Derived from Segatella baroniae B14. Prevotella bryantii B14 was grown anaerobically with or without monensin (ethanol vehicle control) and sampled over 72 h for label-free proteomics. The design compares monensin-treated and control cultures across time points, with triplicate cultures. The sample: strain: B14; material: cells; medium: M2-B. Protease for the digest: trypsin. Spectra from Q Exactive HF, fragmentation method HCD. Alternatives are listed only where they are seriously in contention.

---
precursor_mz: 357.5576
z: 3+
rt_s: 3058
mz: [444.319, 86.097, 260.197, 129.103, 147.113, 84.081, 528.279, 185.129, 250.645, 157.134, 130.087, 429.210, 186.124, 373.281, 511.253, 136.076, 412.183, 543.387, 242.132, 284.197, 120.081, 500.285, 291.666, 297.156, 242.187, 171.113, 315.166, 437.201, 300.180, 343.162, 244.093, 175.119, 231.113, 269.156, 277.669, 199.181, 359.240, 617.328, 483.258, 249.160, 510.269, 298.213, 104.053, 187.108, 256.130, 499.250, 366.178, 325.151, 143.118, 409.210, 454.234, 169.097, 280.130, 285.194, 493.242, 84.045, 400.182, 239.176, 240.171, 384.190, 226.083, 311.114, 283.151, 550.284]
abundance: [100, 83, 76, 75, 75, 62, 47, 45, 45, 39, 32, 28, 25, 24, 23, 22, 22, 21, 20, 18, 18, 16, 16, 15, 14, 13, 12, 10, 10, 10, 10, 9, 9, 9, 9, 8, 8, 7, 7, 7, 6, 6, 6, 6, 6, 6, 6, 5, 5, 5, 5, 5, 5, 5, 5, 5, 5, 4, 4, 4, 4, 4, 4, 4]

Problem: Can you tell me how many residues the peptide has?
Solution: Its length is 10 residues.

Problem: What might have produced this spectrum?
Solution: GKENVVALLK 99%

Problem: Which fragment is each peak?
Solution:
immonium E-H2O: 84.045
immonium K-NH3: 84.081
immonium L/I: 86.097
y1-H2O: 129.103
y1-NH3: 130.087
int. VA-CO: 143.118
y1: 147.113
int. AL-CO: 157.134
b2-NH3: 169.097
int. VA: 171.113
int. AL: 185.129
b2: 186.124
int. EN-H2O: 226.083
y2-H2O: 242.187
int. EN: 244.093
b5-NH3++: 256.130
y2: 260.197
int. VAL: 284.197
b3-H2O: 297.156
int. ALL: 298.213
b3: 315.166
int. ENV-H2O: 325.151
int. ENV: 343.162
y3: 373.281
b4-NH3: 412.183
b4: 429.210
y4: 444.319
a5: 500.285
b5-H2O: 510.269
b5-NH3: 511.253
b5: 528.279
y5: 543.387

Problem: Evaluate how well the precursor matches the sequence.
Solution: With a calculated m/z of 357.5571, the error comes to +1.3 ppm.

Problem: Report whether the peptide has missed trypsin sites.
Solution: The sequence shows 1: after K2.